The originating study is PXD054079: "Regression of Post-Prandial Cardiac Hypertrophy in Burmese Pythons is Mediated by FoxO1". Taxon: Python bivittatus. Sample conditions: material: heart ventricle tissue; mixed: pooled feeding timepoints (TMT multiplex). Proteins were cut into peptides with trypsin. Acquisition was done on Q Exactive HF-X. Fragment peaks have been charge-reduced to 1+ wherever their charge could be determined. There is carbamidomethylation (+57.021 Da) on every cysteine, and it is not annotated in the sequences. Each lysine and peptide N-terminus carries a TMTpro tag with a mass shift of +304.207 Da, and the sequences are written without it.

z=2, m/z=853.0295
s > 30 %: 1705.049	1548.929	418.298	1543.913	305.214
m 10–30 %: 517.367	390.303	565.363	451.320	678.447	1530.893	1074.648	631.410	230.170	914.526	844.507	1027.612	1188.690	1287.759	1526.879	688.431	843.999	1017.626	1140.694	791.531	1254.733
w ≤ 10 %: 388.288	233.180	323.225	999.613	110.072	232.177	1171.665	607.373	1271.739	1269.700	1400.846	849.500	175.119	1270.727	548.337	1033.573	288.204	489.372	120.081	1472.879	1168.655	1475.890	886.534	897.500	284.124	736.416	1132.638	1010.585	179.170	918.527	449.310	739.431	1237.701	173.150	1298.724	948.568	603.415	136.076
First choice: IVNGPEILNK
ID confidence: 0.99
Modified residues: only the fixed ones | Formula: C65[13C]14H135N15[15N]4O21 | Theoretical neutral mass: 1704.0431 Da | Error: +0.8 ppm | Bonds covered: 8 of 9 | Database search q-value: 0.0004 | Source protein: Vesicle-fusing ATPase (NSF, A0A9F2NPE0) | Residues: 284-293 | Taxon: Python bivittatus | Stretches of unproven order: P5-E6
Marked peaks:
ion	m/z
y1	451.32
y2	565.36
y3	678.45
y4	791.53
y6	1017.63
y7	1074.65
y8	1188.69
y9	1287.76
b1	418.30
b2	517.37
b3	631.41
b4	688.43
b6	914.53
b7	1027.61
b8	1140.69
b9	1254.73
y2-NH3	548.34
y6-H2O	999.61
y8-NH3	1171.67
y9-NH3	1270.73
b6-NH3	897.50
b7-NH3	1010.59
b9-NH3	1237.70
a1	390.30
a2	489.37
a3	603.42
a6	886.53
prec-NH3 2+	844.51
prec	1705.05
GPE internal	284.12
whole tag	305.21
y9-NH3 13C	1271.74